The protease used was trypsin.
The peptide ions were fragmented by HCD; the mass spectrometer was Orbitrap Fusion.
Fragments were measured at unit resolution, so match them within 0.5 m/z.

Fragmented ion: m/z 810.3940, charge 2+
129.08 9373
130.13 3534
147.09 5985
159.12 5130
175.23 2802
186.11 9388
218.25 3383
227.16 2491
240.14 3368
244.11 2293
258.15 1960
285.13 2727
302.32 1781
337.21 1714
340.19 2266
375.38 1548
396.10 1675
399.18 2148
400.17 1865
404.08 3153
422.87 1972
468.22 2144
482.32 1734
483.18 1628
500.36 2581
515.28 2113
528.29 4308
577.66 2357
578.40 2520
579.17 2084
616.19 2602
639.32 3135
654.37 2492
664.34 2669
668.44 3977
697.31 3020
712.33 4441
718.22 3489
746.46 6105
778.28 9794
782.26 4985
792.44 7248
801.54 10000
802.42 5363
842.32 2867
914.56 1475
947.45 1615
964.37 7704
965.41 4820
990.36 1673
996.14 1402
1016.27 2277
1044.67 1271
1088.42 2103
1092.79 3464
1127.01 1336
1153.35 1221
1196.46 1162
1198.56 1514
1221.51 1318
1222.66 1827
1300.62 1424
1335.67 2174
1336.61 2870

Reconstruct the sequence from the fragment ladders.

In neutral form, the 2+ precursor at m/z 810.3940 has a mass of 1618.773 Da.

y ions read from the C-terminal end; the starting point is water plus a proton (19.018):
y1 147.09: +128.07 = K/Q
y2 218.25: +71.16 = A
y3 404.08: +185.83 = W
y5 578.40: +174.32 = a gap that fits A + C, or S + S (order open)
y7 778.28: +199.88 = a gap that fits A + E, or C + P, or L/I + S, or T + V (order open)
y8 964.37: +186.09 = W
y9 1092.79: +128.42 = K/Q
y10 1221.51: +128.72 = E
y11 1335.67: +114.16 = N
Final y -> MH+: 284.11 = a gap that fits F + H, or H + M(+15.99), or K/Q + R (order open)

b series, reading in from the N-terminus, initial value a proton (1.007):
b2 186.11: +185.10 = a gap that fits A + N, or G + K/Q (order open)
b3 285.13: +99.02 = V
b4 399.18: +114.05 = N
b5 528.29: +129.11 = E
b7 842.32: +314.03 = a gap that fits K/Q + W (order open)

Sequence with mass gaps: {185.10}VNE(K/Q)W{199.88}{174.32}WA(K/Q).

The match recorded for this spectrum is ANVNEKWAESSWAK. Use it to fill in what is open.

AN weighs 185.080, for the gap of 185.10.
AE weighs 200.080, for the gap of 199.88.
SS weighs 174.064, for the gap of 174.32.
The peptide's calculated mass is 1618.774 Da.

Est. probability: 0.99
Explained peaks:
147.09	y1
218.25	y2
404.08	y3
578.40	y5
778.28	y7
964.37	y8
1092.79	y9
1221.51	y10
1335.67	y11
668.44	y11(2+)
718.22	y12(2+)
186.11	b2
285.13	b3
399.18	b4
528.29	b5
842.32	b7
129.08	y1-18
947.45	y8-17
639.32	b6-17
1198.56	b11-18
500.36	a5
801.54	prec-18(2+)
159.12	imm W
965.41	y8 M+1